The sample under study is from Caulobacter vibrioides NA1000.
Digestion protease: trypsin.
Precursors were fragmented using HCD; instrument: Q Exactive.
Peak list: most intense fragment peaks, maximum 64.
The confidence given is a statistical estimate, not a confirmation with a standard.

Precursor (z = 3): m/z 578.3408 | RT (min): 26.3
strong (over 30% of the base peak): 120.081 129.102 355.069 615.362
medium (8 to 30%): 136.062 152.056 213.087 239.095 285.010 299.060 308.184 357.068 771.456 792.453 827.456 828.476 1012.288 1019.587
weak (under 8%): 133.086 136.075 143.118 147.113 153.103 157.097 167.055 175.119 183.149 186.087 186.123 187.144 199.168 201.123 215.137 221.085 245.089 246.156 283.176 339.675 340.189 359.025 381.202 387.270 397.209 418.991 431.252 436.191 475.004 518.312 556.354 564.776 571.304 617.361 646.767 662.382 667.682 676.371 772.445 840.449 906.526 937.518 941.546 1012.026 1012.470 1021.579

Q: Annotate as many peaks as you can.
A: 175.119 y1, 387.270 y3, 518.312 y4, 615.362 y5, 308.184 y5(2+), 771.456 y7, 828.476 y8, 941.546 y9, 792.453 b8, 1019.587 b11, 183.149 a2, 283.176 int(PGK), 397.209 int(PLAD)

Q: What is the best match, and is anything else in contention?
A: LPGKPLADIGGVPMIVR
Probability: 0.99

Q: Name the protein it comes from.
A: 3-deoxy-manno-octulosonate cytidylyltransferase (CCNA_03029, A0A0H3CB80), residues 16 to 32.

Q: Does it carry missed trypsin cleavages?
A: Zero.

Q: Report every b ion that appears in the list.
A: b8 and b11.